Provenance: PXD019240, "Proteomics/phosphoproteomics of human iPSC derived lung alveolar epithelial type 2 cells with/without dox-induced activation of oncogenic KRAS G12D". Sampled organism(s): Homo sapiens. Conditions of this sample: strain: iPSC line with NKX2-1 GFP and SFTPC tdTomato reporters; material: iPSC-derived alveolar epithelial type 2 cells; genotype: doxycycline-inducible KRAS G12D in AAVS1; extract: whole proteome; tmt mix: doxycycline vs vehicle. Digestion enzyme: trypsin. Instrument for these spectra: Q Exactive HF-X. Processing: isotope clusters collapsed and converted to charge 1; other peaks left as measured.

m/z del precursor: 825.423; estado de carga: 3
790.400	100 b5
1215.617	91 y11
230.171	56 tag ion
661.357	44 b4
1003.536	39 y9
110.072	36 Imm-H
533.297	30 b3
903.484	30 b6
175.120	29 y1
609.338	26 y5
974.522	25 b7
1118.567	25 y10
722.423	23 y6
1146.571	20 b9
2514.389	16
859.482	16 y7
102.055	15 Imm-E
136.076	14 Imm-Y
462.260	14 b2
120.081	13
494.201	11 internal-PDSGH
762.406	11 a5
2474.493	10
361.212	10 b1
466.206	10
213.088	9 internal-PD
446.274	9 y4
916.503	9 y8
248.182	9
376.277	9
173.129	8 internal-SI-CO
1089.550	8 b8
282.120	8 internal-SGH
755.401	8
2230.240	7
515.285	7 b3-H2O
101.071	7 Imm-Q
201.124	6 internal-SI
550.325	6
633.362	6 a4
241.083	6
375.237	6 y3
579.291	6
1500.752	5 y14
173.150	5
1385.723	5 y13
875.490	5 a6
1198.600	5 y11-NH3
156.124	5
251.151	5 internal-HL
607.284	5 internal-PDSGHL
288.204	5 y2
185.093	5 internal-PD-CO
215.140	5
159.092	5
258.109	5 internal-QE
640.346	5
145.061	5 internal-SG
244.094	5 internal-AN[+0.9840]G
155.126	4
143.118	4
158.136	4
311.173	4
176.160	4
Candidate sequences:
1. [+229.1629]-MTAQELAN[+0.9840]GIPDSGHLYASIR, 0.99
Mods: a TMT 6/10/11-plex tag on the N-terminus and deamidation on N8
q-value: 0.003
Protein: Presequence protease, mitochondrial (PITRM1, Q5JRX3)
Position in protein: 705-725
Taxon: Homo sapiens
Residues whose order the peaks leave open: none